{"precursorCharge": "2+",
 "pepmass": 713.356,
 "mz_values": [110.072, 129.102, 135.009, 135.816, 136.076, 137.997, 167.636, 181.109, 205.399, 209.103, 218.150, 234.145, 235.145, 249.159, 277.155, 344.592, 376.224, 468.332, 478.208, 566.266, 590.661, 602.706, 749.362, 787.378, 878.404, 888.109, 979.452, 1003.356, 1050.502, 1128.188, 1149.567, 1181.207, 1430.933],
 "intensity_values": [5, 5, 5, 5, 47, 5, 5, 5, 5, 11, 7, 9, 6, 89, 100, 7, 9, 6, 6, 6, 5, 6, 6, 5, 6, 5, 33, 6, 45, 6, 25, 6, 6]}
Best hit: LYVATESALDESK
Confidence: 0.99
Mods: none
Calculated mass: 1424.7035 Da
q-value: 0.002
Species: Nitrososphaera viennensis
Precursor neutral mass: 1424.697 Da
Matched peaks: b2 at 277.155 | a2 at 249.159 | immonium Y at 136.076 | y10 at 1050.502 | y9 at 979.452 | y11 at 1149.567 | b3 at 376.224 | y2 at 234.145 | y7 at 749.362 | y4 at 478.208 | y8 at 878.404 | y1-H2O at 129.102

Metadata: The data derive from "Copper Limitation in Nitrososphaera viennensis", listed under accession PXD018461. Sampled organism(s): Nitrososphaera viennensis EN76. Sample details: strain: EN76; material: cells; treatment: copper limitation (TETA chelator); time: 13 days; extract: TRIzol protein extract. Peptides were generated by digestion with trypsin. Spectrometer: Q Exactive Plus. These are deconvoluted peaks, so an ion of higher charge, the precursor included, can appear at its 1+ m/z.